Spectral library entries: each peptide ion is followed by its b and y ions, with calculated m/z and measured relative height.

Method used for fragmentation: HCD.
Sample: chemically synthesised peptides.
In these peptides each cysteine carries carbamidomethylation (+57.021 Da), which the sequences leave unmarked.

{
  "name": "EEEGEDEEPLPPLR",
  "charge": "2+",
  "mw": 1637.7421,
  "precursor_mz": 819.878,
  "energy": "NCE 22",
  "mz": [175.119, 259.092, 385.256, 388.135, 445.157, 482.309, 574.199, 595.393, 626.314, 689.226, 690.836, 692.445, 755.357, 818.269, 821.488, 947.311, 950.531, 1044.364, 1065.557, 1157.448, 1194.600, 1251.622, 1254.501, 1380.664],
  "intensity": [4, 7, 8, 4, 1, 100, 4, 2, 1, 7, 10, 49, 1, 6, 14, 14, 7, 1, 15, 22, 3, 9, 2, 5],
  "ann": ["y1+", "b2+", "y3+", "b3+", "b4+", "y4+", "b5+", "y5+", "y11++", "b6+", "y12++", "y6+", "y13++", "b7+", "y7+", "b8+", "y8+", "b9+", "y9+", "b10+", "y10+", "y11+", "b11+", "y12+"]
}

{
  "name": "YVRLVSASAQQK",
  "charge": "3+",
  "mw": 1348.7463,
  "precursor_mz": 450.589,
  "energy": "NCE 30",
  "mz": [147.113, 263.139, 275.171, 281.153, 316.200, 359.716, 403.230, 419.240, 474.267, 532.324, 544.315, 561.299, 593.849, 631.393, 718.425, 719.368, 789.462],
  "intensity": [6, 12, 21, 5, 6, 6, 15, 27, 45, 47, 41, 100, 36, 38, 44, 48, 30],
  "ann": ["y1+", "b2+", "y2+", "y5++", "b5++", "b6++", "y3+", "b3+", "y4+", "b4+", "y10++", "y5+", "y11++", "b5+", "b6+", "y7+", "b7+"]
}

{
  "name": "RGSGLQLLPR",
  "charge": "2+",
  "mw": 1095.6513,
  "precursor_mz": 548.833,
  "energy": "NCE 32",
  "mz": [175.119, 272.172, 300.167, 356.709, 385.256, 471.267, 498.340, 599.326, 626.398, 712.410, 796.504, 825.494, 883.536, 922.547, 940.557],
  "intensity": [32, 32, 17, 13, 8, 10, 7, 36, 7, 61, 9, 100, 13, 18, 73],
  "ann": ["y1+", "y2+", "b6++", "b7++", "y3+", "b5+", "y4+", "b6+", "y5+", "b7+", "y7+", "b8+", "y8+", "b9+", "y9+"]
}

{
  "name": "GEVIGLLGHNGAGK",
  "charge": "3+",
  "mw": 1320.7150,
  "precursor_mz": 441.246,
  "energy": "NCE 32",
  "mz": [147.113, 187.071, 204.134, 275.171, 286.140, 292.151, 320.662, 332.193, 377.204, 433.746, 446.236, 462.257, 518.799, 568.333, 583.295, 640.316, 753.400, 866.484, 923.506, 1036.590],
  "intensity": [8, 86, 12, 2, 36, 14, 17, 10, 48, 16, 26, 81, 34, 8, 21, 100, 63, 7, 49, 2],
  "ann": ["y1+", "b2+", "y2+", "y3+", "b3+", "y6++", "y7++", "y4+", "y8++", "y9++", "y5+", "y10++", "y11++", "y12++", "y6+", "y7+", "y8+", "y9+", "y10+", "y11+"]
}

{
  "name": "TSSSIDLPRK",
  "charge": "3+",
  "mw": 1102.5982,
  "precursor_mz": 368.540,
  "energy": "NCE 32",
  "mz": [147.113, 189.087, 200.637, 257.179, 303.214, 314.692, 363.151, 371.235, 400.267, 414.751, 458.267, 501.783, 513.351, 628.378, 741.462, 828.494, 915.526],
  "intensity": [4, 18, 8, 13, 6, 4, 1, 12, 99, 10, 5, 1, 77, 100, 21, 15, 1],
  "ann": ["y1+", "b2+", "y3++", "y4++", "y2+", "y5++", "b4+", "y6++", "y3+", "y7++", "y8++", "y9++", "y4+", "y5+", "y6+", "y7+", "y8+"]
}

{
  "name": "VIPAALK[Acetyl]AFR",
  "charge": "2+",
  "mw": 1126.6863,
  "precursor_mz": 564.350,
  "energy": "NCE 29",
  "mz": [175.119, 213.160, 322.187, 393.224, 458.274, 563.330, 676.414, 747.451, 818.488, 915.541],
  "intensity": [1, 5, 2, 3, 100, 6, 5, 15, 10, 30],
  "ann": ["y1+", "b2+", "y2+", "y3+", "y8++", "y4+", "y5+", "y6+", "y7+", "y8+"]
}

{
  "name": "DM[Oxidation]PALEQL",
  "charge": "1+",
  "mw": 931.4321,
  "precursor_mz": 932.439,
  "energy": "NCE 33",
  "mz": [132.102, 260.160, 263.070, 360.122, 389.203, 431.159, 502.287, 544.244, 670.377, 673.286, 801.345],
  "intensity": [2, 14, 100, 24, 4, 97, 3, 19, 33, 7, 1],
  "ann": ["y1+", "y2+", "b2+", "b3+", "y3+", "b4+", "y4+", "b5+", "y6+", "b6+", "b7+"]
}

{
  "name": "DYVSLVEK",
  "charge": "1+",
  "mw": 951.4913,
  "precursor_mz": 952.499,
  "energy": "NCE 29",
  "mz": [276.155, 279.098, 375.224, 378.166, 465.198, 488.308, 575.340, 578.282, 674.408, 677.350, 806.393, 837.472],
  "intensity": [23, 23, 81, 32, 44, 26, 82, 77, 24, 100, 33, 48],
  "ann": ["y2+", "b2+", "y3+", "b3+", "b4+", "y4+", "y5+", "b5+", "y6+", "b6+", "b7+", "y7+"]
}

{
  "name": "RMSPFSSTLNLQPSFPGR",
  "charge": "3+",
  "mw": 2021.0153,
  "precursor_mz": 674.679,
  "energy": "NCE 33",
  "mz": [175.119, 329.193, 330.677, 353.671, 375.181, 472.234, 476.262, 561.274, 563.294, 617.816, 619.302, 660.346, 706.334, 788.405, 793.366, 894.414, 901.489, 1007.498, 1015.532, 1121.541, 1234.625, 1362.683],
  "intensity": [5, 13, 9, 3, 5, 2, 5, 2, 9, 9, 9, 100, 7, 12, 6, 15, 6, 9, 7, 18, 5, 3],
  "ann": ["y1+", "y3+", "y6++", "b6++", "b3+", "b4+", "y4+", "b10++", "y5+", "b11++", "b5+", "y6+", "b6+", "y7+", "b7+", "b8+", "y8+", "b9+", "y9+", "b10+", "b11+", "b12+"]
}